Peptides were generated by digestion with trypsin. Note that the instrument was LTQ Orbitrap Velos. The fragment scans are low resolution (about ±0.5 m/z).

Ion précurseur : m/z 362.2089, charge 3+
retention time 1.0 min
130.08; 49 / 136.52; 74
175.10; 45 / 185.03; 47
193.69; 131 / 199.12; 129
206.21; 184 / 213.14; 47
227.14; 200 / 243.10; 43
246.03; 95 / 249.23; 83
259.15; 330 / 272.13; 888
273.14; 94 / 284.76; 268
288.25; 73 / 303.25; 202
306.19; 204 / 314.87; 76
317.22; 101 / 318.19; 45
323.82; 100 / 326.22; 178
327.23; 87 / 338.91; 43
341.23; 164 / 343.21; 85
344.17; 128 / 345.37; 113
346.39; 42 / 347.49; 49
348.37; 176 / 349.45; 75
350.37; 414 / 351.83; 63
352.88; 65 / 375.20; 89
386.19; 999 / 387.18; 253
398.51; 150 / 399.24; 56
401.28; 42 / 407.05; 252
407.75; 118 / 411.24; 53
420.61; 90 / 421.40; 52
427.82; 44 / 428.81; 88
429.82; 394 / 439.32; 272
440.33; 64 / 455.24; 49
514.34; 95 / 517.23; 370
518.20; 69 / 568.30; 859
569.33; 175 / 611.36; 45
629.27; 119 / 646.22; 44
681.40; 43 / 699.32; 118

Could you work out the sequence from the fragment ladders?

Precursor at m/z 362.2089 and 3+, hence neutral mass 1083.605 Da.

y fragments, read from the C-terminus, starting with one water and one proton (19.018):
y1 175.10: +156.08 = R
y2 272.13: +97.03 = P
y3 386.19: +114.06 = N
y4 517.23: +131.04 = M
y5 646.22: +128.99 = E
Remainder from the last y ion to MH+: 438.39 = unidentified residues

The b series goes from the N-terminus, and its starting value is a proton (1.007):
b2 227.14: +226.13 = maybe E + P, or L/I + L/I; order not shown
b3 326.22: +99.08 = V
b4 439.32: +113.10 = L/I
b5 568.30: +128.98 = E
b6 699.32: +131.02 = M
Difference between MH+ less water and the last b ion: 367.28 = unidentified residues

What the steps support is [226.13]VLEMNPR; they leave the rest open. Leu and Ile weigh the same, so both are written L.

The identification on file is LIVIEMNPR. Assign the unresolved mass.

LI weighs 226.168, for the gap of 226.13.
Whole peptide: calculated 1083.611 Da, measured 1083.605.

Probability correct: 0.99
Annotation: 136.52 -> y(2)++, 175.10 -> y(1), 193.69 -> y(3)++, 199.12 -> a(2), 227.14 -> b(2), 259.15 -> y(4)++, 272.13 -> y(2), 284.76 -> b(5)++, 323.82 -> y(5)++, 326.22 -> b(3), 341.23 -> b(6)-H2O++, 350.37 -> b(6)++, 386.19 -> y(3), 387.18 -> y(3) iso1, 429.82 -> y(7)++, 439.32 -> b(4), 440.33 -> b(4) iso1, 517.23 -> y(4), 518.20 -> y(4) iso1, 568.30 -> b(5), 569.33 -> b(5) iso1, 629.27 -> y(5)-NH3, 646.22 -> y(5), 681.40 -> b(6)-H2O, 699.32 -> b(6)